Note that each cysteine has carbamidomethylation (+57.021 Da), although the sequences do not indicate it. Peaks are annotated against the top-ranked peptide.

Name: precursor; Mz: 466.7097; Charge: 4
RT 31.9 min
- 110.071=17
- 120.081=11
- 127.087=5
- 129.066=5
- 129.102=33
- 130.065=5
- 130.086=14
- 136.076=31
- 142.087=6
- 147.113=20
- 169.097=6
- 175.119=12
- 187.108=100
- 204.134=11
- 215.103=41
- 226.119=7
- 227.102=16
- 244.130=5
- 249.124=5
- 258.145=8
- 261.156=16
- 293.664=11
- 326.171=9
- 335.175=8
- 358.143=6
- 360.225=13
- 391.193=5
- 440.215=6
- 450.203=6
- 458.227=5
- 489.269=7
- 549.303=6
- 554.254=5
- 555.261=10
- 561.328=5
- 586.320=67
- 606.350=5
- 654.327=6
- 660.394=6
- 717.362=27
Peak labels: 147.113 [y1], 204.134 [y2], 335.175 [y3], 450.203 [y4], 129.102 [y1-H2O], 130.086 [y1-NH3], 187.108 [y2-NH3], 226.119 [b2-NH3], 110.071 [imm. H], 136.076 [imm. Y]
Sequence: NKEDQYEHLDAADMGK, probability 90%
Mods: none
Formula: C77H118N22O30S
Theoretical neutral mass: 1862.8105 Da
Cleavages seen: 4 of 15
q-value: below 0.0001
From protein: Heat shock 70 kDa protein 4 (HSPA4, G1SV05)
Precursor neutral mass: 1862.810 Da
Stretches of unproven order: N1-A12
Probable second peptide in the scan: DVMPEVNK/2 at m/z 466.23, with 215.103 [b2], 261.156 [y2], 360.225 [y3], 489.269 [y4], 586.320 [y5], 717.362 [y6]

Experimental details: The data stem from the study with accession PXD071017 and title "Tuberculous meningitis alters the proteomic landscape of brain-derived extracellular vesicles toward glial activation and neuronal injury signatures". Organism of origin: Oryctolagus cuniculus. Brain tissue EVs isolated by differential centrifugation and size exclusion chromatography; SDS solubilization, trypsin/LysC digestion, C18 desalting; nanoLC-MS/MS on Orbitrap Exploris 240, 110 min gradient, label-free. Sample conditions: material: brain-derived extracellular vesicles. The peptides result from digestion with trypsin. Instrument used: Orbitrap Exploris 240.